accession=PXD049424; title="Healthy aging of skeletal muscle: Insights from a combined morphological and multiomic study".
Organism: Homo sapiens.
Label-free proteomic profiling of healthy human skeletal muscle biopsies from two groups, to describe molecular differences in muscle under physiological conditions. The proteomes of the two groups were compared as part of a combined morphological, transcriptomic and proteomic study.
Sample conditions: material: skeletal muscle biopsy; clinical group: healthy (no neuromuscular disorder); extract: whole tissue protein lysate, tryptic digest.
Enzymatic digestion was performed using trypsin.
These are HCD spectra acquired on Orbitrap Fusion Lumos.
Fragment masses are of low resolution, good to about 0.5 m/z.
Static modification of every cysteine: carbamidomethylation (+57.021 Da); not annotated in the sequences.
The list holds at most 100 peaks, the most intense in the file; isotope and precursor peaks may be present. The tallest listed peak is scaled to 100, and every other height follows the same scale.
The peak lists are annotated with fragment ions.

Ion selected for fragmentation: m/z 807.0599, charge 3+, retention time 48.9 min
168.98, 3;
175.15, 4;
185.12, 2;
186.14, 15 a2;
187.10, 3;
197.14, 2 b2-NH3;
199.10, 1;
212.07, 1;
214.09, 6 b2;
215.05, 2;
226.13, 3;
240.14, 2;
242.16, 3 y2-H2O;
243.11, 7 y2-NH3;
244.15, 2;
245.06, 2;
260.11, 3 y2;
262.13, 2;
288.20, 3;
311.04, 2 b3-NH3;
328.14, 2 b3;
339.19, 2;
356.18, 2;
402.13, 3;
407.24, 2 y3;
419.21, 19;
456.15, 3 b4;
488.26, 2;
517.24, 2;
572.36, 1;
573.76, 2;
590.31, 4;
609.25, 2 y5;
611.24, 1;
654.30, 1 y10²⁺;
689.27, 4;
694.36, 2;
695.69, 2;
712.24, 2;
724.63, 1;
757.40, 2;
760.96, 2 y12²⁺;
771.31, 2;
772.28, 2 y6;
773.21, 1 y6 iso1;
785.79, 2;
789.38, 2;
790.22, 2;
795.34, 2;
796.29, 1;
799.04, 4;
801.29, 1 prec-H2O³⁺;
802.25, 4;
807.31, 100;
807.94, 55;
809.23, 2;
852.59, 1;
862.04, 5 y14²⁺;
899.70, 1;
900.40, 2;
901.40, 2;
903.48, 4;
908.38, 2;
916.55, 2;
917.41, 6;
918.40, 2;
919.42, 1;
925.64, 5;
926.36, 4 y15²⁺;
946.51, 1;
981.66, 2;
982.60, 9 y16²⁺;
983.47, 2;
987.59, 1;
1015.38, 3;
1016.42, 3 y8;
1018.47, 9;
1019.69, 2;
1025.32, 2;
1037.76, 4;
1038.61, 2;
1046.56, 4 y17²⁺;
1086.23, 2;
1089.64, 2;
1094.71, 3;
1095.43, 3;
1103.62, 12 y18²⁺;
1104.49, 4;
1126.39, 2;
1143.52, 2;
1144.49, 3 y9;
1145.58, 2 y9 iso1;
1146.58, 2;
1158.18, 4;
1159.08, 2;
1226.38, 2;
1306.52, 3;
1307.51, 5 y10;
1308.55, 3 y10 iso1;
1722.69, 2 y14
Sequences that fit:
1. NVNQIQSDNVYKDEYN(deam)SFLK (0.80)
2. NVNQIQSDN(deam)VYKDEYNSFLK (0.05)
3. anything else (0.15)
The site of the modification is ambiguous.
Protein: Nebulin (NEB, P20929)